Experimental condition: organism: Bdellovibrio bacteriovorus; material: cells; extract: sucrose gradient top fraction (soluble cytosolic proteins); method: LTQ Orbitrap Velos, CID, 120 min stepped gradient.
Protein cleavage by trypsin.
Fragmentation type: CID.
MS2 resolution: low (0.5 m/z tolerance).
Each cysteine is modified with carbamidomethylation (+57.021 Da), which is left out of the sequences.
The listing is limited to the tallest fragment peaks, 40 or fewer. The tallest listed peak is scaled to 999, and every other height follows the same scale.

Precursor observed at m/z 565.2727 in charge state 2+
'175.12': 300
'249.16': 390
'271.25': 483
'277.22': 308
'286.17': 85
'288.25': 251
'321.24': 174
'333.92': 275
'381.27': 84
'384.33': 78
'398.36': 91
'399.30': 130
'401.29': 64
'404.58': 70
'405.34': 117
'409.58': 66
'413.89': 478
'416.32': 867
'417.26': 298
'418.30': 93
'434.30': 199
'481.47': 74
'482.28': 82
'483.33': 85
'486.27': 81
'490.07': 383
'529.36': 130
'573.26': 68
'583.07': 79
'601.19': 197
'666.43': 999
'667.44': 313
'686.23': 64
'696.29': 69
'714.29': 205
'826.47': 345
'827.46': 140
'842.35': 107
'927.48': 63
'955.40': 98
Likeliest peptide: DSTCHIQIR
Match confidence: 80%
Lower-ranked matches: ESSCHIQIR 15%
More than one peptide fits the precursor and some of the fragments.
Neutral mass: 1128.531 Da
Peaks accounted for for the first candidate:
175.12	y1 or a2
286.17	b3-H2O
288.25	y2
333.92	y5^2
398.36	y3-H2O
399.30	y3-NH3
413.89	y6^2
416.32	y3
417.26	y3 isotope
529.36	y4
573.26	a5
583.07	b5-H2O
601.19	b5
666.43	y5
667.44	y5 isotope
686.23	a6
696.29	b6-H2O
714.29	b6
826.47	y6
827.46	y6 isotope
842.35	b7
955.40	b8